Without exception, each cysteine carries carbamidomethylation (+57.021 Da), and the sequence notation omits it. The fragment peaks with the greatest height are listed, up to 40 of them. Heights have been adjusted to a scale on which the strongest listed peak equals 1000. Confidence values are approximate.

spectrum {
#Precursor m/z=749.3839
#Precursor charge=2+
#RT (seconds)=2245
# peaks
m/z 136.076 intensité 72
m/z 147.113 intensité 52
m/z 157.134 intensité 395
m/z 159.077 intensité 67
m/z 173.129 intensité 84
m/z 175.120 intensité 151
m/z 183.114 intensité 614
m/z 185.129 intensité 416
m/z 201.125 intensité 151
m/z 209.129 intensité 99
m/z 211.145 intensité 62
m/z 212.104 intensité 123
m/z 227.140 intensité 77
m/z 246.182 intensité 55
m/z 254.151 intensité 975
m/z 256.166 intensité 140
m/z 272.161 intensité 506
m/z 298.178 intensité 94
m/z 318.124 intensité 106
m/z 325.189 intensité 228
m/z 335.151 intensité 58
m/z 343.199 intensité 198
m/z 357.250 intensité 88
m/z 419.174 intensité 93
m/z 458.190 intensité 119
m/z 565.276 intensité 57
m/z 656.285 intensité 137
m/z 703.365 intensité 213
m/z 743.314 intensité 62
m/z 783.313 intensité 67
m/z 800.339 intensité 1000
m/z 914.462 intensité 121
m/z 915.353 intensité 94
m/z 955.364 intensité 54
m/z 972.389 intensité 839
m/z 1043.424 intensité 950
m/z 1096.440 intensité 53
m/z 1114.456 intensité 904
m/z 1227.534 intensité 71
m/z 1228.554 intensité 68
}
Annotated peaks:
147.11  y1
157.13  a2
185.13  b2
246.18  y2
343.20  y3-H2O
703.37  y7
914.46  y9
Putative IDs:
1. ALIDGNPNPSSADVK | 0.90
Molecular formula: C63H104N18O24
Monoisotopic mass: 1496.7471 Da
Mass error: +4.1 ppm
Bonds covered: 5 of 14
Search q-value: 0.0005
Order not shown by the fragments: A1-L2, I3-N6, P7-N8, P9-D13

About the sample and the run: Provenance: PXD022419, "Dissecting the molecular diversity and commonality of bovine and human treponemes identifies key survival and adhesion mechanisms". Protease used: trypsin. Instrument = Q Exactive.